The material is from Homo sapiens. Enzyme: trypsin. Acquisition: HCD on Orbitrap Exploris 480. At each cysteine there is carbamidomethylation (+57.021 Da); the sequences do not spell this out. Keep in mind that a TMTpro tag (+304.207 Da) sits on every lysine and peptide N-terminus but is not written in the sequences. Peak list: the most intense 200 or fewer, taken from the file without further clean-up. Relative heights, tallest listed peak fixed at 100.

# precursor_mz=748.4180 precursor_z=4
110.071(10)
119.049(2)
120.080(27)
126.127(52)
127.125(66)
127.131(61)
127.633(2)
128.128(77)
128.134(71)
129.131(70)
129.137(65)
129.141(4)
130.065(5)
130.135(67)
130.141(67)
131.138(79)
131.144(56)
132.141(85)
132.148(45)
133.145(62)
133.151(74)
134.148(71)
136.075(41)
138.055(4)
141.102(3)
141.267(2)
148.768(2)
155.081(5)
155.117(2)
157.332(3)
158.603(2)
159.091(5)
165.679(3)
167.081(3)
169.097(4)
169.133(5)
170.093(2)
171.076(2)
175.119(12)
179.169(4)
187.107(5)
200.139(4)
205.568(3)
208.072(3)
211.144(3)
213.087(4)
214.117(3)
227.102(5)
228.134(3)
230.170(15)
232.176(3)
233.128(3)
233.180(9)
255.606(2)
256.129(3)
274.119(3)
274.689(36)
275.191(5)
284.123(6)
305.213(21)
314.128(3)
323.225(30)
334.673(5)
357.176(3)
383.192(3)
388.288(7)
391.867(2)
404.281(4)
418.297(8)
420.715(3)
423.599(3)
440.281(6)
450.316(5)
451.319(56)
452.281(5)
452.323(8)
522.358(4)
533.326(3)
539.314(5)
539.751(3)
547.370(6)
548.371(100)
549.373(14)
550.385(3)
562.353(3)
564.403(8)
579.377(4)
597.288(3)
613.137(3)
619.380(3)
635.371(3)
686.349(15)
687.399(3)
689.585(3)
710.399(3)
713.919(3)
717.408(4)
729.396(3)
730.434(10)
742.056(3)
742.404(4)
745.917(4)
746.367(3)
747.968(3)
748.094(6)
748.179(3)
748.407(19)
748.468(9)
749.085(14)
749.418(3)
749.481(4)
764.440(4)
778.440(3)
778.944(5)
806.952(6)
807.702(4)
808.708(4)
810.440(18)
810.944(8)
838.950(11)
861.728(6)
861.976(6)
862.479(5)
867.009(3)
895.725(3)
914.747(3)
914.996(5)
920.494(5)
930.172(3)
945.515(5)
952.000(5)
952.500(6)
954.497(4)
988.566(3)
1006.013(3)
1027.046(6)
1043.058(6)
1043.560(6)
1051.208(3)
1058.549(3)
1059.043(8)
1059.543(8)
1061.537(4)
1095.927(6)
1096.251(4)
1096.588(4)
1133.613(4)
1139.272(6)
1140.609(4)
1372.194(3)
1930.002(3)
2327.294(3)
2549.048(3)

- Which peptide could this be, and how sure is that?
    FSM(+15.99)PGFKAEGPEVDVNLPK (0.99)

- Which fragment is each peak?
  y2	548.371
reporter ion	132.141
reporter ion	131.138
reporter ion	128.128
reporter ion	133.151
reporter ion	134.148
reporter ion	128.134
reporter ion	129.131
reporter ion	130.141
reporter ion	130.135
reporter ion	127.125
reporter ion	129.137
reporter ion	133.145
reporter ion	127.131
reporter ion	131.144
y1	451.319
reporter ion	126.127
reporter ion	132.148
y2^2	274.689
imm F	120.080
whole tag	305.213
b9^2	810.440
b3	686.349
y2 M+1	549.373
b10^2	838.950
y1 M+1	452.323
b14^2 M+1	1059.543
b9^2 M+1	810.944
b14^2	1059.043
b12^2 M+1	952.500
EGP internal	284.123
b1	452.281
b2	539.314
y2^2 M+1	275.191
b12^2	952.000
reporter ion	129.141
y11-NH3^2	742.404
b8^2	745.917
b7^2	710.399
GPEV internal	383.192

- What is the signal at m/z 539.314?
  The peak at m/z 539.314 is the ion b2, which here means the first 2 residues (FS), charge 1+.

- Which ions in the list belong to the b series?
  b1, b2, b3, b7, b8, b9, b10, b12 and b14.

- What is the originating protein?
  Neuroblast differentiation-associated protein AHNAK (AHNAK, Q09666), residues 885 to 903.

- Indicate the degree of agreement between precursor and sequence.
  Expected m/z 748.4174; deviation +0.8 ppm.